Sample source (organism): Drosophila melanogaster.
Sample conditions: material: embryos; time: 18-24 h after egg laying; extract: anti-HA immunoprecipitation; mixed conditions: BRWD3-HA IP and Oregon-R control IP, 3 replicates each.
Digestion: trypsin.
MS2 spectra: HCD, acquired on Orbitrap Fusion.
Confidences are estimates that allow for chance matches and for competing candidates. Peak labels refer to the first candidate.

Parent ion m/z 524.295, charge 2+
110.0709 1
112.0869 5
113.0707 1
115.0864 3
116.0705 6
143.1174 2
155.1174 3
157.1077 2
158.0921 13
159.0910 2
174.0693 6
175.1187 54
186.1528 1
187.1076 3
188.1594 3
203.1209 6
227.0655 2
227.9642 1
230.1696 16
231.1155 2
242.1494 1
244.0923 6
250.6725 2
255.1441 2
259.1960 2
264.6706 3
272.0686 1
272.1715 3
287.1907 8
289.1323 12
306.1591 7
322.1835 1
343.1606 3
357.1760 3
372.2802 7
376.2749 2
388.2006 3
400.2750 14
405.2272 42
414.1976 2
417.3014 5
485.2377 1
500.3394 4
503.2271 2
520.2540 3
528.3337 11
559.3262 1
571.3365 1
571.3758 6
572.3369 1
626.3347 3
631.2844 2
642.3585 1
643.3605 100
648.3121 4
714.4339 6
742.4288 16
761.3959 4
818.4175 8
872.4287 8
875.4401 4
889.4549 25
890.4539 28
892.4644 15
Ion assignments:
- y1, 175.1187
- y2, 306.1591
- y3, 405.2272
- y4, 520.2540
- y5, 648.3121
- y6, 761.3959
- b1, 287.1907
- b2, 400.2750
- b3, 528.3337
- b4, 643.3605
- b5, 742.4288
- y1-18, 157.1077
- y1-17, 158.0921
- y2-17, 289.1323
- y3-17, 388.2006
- y4-17, 503.2271
- y5-17, 631.2844
- b4-17, 626.3347
- a1, 259.1960
- a2, 372.2802
- a3, 500.3394
- a5, 714.4339
- VM-28 internal, 203.1209
- VM internal, 231.1155
- LQ internal, 242.1494
- QD internal, 244.0923
- QDV internal, 343.1606
- LQD internal, 357.1760
- Imm-R-17, 112.0869
- whole tag, 230.1696
Suggested sequence: (tmt)-GLQDVMR, probability 0.99
Calculated monoisotopic mass: 1046.5746 Da
Intensity explained: 70%
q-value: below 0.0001